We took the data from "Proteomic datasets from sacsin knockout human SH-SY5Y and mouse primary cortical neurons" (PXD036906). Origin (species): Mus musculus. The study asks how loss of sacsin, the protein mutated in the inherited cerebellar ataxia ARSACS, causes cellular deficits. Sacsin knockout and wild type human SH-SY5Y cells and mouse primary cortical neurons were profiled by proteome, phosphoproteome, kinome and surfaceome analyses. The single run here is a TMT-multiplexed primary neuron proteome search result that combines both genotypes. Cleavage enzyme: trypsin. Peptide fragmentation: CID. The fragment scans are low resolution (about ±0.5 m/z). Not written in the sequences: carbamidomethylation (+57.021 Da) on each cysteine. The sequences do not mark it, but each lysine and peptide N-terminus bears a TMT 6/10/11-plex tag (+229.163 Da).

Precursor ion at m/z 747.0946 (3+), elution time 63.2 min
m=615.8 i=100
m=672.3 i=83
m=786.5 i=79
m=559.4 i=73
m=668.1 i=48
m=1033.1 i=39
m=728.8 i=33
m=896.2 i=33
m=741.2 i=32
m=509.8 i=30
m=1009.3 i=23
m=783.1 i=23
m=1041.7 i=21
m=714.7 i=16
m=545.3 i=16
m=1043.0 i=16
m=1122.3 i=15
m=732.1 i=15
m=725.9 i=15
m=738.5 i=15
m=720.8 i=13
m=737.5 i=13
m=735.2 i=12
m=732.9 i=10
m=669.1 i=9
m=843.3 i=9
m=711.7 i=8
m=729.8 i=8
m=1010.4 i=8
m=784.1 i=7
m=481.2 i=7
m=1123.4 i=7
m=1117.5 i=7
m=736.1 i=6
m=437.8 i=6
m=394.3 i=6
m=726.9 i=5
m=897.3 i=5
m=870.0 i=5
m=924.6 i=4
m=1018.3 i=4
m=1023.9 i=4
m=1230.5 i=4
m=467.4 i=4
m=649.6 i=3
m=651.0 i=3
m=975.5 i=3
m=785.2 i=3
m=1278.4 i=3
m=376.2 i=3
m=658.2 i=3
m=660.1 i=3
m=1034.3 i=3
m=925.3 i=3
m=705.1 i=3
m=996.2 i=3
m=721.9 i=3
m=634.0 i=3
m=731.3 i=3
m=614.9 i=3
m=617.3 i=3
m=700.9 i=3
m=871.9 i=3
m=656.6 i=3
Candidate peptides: {"KVTSSGVLLLDNYTDR": "99%"}
Calculated mass: 2238.2625 Da | Precursor mass error: -0.3 ppm | Intensity explained: 72% | Bond coverage: 12 of 15 | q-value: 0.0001 | Organism: Mus musculus | Order not shown by the fragments: K1-T3, Y13-T14
Fragment assignments: b(3) 2+ (394.3), b(4) 2+ (437.8), b(5) 2+ (481.2), b(6) 2+ (509.8), b(7) 2+ or a(1) (559.4), b(8) 2+ (615.8), y(5) (668.1), y(5) M+1 (669.1), b(9) 2+ (672.3), b(10) 2+ (728.8), p-H2O 3+ (741.2), y(6) (783.1), y(6) M+1 (784.1), b(11) 2+ (786.5), b(12) 2+ (843.3), y(7) (896.2), y(7) M+1 (897.3), b(14) 2+ (975.5), y(8) (1009.3), y(8) M+1 (1010.4), b(15) 2+ (1033.1), b(7) (1117.5), y(9) (1122.3), y(9) M+1 (1123.4), b(8) (1230.5), y(11) (1278.4)